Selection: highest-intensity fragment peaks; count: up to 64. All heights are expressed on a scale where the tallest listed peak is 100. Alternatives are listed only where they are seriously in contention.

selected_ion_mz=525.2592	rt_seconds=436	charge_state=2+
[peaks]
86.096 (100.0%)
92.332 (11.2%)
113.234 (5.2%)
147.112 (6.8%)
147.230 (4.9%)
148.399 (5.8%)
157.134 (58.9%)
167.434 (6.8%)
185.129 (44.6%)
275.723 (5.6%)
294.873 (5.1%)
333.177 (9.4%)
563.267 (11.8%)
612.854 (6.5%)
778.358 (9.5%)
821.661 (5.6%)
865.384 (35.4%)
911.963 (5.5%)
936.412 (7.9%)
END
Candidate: LASSQTEADK
Estimated confidence: 0.99
Chemical formula: C42H72N12O19
Calculated monoisotopic mass: 1048.5037 Da
Error: +0.2 ppm
Backbone bonds with an ion: 5 of 9
Peak identities:
m/z 86.096: imm L/I
m/z 147.112: y1
m/z 157.134: a2
m/z 185.129: b2
m/z 333.177: y3
m/z 563.267: y5
m/z 778.358: y7
m/z 865.384: y8

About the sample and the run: Sample details: organism: Arabidopsis thaliana; strain: Columbia; material: native 2D gel piece of submerged culture medium; genotype: wild type; medium: B5 liquid medium with 1% sucrose; extract: in-gel Lys-C/trypsin digest. The peptides come from proteins digested with trypsin. MS instrument: Q Exactive | fragmentation: HCD.